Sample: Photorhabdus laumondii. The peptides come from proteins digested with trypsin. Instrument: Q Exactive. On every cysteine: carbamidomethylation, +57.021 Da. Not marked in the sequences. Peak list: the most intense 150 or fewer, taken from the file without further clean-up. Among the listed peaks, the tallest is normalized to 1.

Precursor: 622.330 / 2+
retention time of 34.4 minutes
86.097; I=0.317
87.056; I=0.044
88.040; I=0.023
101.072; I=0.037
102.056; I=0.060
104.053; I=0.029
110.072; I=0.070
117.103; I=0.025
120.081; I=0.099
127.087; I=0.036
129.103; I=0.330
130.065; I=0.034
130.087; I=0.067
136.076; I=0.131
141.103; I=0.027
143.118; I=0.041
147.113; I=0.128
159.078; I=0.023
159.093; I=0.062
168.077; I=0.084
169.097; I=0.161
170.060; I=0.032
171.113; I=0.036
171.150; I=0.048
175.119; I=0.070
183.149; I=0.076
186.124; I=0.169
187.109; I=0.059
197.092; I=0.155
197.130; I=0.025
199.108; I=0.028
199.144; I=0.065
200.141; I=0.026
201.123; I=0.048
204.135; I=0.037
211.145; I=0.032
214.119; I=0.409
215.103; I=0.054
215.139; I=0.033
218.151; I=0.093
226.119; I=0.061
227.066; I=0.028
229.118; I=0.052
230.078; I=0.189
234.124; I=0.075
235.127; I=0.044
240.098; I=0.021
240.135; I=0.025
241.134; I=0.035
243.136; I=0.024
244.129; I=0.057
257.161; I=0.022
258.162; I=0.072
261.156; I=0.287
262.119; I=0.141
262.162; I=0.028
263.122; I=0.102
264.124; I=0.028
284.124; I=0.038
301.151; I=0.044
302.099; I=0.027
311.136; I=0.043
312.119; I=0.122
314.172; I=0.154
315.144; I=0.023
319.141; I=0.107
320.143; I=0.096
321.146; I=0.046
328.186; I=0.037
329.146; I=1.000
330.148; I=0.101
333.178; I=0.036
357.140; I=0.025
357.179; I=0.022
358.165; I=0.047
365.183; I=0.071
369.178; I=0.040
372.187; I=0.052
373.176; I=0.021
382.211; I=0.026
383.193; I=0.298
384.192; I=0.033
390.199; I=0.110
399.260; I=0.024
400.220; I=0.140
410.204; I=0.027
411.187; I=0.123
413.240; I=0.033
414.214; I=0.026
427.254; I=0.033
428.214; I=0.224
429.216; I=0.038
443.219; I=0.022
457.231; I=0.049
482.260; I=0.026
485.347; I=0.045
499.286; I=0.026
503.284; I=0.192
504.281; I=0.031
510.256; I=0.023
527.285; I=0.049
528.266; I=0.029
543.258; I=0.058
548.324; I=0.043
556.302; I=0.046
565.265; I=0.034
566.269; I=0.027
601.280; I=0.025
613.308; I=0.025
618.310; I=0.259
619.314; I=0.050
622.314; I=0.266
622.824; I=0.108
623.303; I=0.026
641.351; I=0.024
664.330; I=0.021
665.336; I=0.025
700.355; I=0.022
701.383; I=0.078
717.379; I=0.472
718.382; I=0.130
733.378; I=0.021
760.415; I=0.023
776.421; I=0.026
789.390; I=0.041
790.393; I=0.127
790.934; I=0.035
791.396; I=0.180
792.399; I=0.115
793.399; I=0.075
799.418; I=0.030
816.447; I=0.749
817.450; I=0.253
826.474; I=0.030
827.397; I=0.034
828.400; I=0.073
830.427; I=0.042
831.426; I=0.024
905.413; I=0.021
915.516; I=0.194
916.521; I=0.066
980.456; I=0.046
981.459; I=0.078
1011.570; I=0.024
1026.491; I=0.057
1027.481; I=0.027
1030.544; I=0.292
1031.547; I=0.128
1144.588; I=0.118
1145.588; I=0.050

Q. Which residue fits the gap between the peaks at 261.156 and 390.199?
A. The observed gap, 129.043, agrees with the residue mass of glutamate (E), 129.043.

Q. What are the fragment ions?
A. b3 at 329.146, y7 at 816.447, y6 at 717.379, b2 at 214.119, y1-H2O at 129.103, L/I immonium at 86.097, y9 at 1030.544, y2 at 261.156, y5 at 618.310, y7 isotope at 817.450, b4 at 428.214, y8 at 915.516, y4 at 503.284, internal ND at 230.078, a2 at 186.124, b2-NH3 at 197.092, internal DVV at 314.172, a4 at 400.220, y6 isotope at 718.382, y9 isotope at 1031.547, y1 at 147.113, b4-NH3 at 411.187, b3-NH3 at 312.119, y10 at 1144.588, y3 at 390.199, b3 isotope at 330.148, y1-NH3 at 130.087, y8 isotope at 916.521, internal VV at 199.144, E immonium at 102.056, internal DV-CO at 187.109, y2-NH3 at 244.129, internal DV at 215.103, y3-H2O at 372.187, internal DL at 229.118, y10 isotope at 1145.588, y5 isotope at 619.314, b5 at 527.285, internal VDLE at 457.231, internal VV-CO at 171.150, internal DL-CO at 201.123, internal DLE at 358.165, N immonium at 87.056, a3 at 301.151, b3-H2O at 311.136, b4 isotope at 429.216, internal VDL at 328.186, internal DVVV at 413.240, internal VVDL at 427.254, internal LE-CO at 215.139, y4 isotope at 504.281, y7-NH3 at 799.418, y2 isotope at 262.162, b4-H2O at 410.204, a5 at 499.286, y5-NH3 at 601.280, internal LE at 243.136, b5-NH3 at 510.256, D immonium at 88.040, internal LEN at 357.179, y6-NH3 at 700.355, y3-NH3 at 373.176

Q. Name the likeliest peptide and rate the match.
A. VNDVVVDLENK
How sure: secure

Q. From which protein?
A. Glyoxalase (elbB, A0A6L9JIK9), residues 175 to 185.

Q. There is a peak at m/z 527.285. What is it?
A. The peak at m/z 527.285 is the ion b5, which here means the first 5 residues (VNDVV), charge 1+.

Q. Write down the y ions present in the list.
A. y1, y2, y3, y4, y5, y6, y7, y8, y9 and y10.

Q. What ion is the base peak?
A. That peak, m/z 329.146, is b3: the first 3 residues (VND), charge 1+.